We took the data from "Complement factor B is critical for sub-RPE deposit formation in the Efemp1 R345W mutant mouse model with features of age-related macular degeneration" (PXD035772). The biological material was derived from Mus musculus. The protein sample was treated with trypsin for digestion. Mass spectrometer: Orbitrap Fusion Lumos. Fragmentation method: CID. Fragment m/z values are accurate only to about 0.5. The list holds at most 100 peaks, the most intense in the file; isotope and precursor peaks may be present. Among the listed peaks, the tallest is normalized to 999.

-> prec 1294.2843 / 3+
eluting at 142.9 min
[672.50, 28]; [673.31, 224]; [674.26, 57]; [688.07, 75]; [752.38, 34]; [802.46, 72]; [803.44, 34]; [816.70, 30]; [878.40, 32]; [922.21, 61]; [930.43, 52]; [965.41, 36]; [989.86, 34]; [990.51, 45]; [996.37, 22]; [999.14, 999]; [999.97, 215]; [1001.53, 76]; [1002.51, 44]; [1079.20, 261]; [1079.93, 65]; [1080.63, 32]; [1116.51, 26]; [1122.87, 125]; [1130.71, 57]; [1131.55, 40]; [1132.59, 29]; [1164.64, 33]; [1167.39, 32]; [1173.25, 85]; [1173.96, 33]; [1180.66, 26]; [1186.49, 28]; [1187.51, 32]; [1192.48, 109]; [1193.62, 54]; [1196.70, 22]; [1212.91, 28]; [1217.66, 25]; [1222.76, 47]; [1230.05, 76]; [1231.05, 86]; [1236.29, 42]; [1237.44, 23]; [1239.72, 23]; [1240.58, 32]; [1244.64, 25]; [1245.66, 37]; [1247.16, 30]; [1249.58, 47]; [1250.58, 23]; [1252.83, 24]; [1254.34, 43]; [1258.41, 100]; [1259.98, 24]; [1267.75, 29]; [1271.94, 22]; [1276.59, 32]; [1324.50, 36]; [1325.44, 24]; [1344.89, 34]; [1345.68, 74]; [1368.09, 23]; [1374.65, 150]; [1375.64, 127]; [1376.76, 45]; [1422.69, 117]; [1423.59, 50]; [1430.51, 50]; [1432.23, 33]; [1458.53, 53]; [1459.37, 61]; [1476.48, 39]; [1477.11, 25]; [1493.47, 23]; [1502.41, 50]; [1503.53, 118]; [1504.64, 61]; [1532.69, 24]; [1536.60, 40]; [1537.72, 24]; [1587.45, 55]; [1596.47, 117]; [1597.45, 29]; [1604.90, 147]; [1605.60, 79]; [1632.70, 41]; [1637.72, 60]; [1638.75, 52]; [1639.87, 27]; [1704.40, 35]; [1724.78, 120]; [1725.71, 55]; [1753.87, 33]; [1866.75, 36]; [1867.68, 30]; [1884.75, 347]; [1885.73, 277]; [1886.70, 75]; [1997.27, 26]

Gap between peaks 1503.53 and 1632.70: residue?
The gap equals 129.17 and corresponds to glutamate (E), which has a residue mass of 129.04.

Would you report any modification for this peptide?
Yes. Modification list: a TMT 6/10/11-plex tag on the N-terminus, carbamidomethylation on C17 and a TMT 6/10/11-plex tag on K33.

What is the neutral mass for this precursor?
The calculation (m/z − 1.00728) × 3 returns 3879.831 Da.

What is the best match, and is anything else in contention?
(tmt)-GSTSQSTSGGLTENTSC(cam)PGPIEEPFEAQEPAEK(tmt) - 0.99

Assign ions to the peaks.
673.31 [y4], 802.46 [y5], 930.43 [y6], 1001.53 [y7], 1374.65 [y10], 1503.53 [y11], 1632.70 [y12], 999.14 [y16++], 1079.20 [y17++], 1122.87 [y18++], 1173.25 [y19++], 1230.05 [y20++], 1596.47 [y28++], 878.40 [b7], 965.41 [b8], 1192.48 [b11], 1422.69 [b13], 1536.60 [b14], 1637.72 [b15], 1724.78 [b16], 1884.75 [b17], 1604.90 [b29++], 1276.59 [b12-NH3], 674.26 [y4 isotope], 803.44 [y5 isotope], 1002.51 [y7 isotope], 1193.62 [b11 isotope], 1375.64 [y10 isotope], 1423.59 [b13 isotope], 1504.64 [y11 isotope], 1537.72 [b14 isotope], 1638.75 [b15 isotope], 1725.71 [b16 isotope], 1885.73 [b17 isotope]